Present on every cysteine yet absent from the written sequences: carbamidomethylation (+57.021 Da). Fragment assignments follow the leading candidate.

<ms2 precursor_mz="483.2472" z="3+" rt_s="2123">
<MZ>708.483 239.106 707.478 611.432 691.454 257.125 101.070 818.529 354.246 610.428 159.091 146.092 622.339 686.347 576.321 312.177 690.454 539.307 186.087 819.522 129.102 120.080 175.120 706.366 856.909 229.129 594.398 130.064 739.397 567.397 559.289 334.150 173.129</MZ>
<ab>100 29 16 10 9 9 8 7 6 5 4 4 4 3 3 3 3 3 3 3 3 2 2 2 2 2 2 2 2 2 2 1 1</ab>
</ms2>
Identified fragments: 175.120 y1 +R, 312.177 y2 +H, 539.307 y4 +NL, 686.347 y5 +M[Oxidation], 576.321 b6, 559.289 b6-NH3, 120.080 Imm-F, 159.091 Imm-W
Candidates:
1) KGTAAFWM[Oxidation]NLHR 90%
PTMs: oxidation on M8
Molecular formula: C65H98N20O16S
Calculated monoisotopic mass: 1446.7190 Da
Precursor mass error: +0.5 ppm
Explained intensity: 8%
Protein match: procollagen-proline 4-dioxygenase (PH4alphaEFB, Q9VA69)
Protein positions: 490-501
Precursor neutral mass: 1446.720 Da
Residues whose order the peaks leave open: K1-F6, N9-L10

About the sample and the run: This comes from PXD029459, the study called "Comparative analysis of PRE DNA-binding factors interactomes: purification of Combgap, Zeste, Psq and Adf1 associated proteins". The biological material was derived from Drosophila melanogaster. The digestion used trypsin. Data were collected on Orbitrap Fusion Lumos.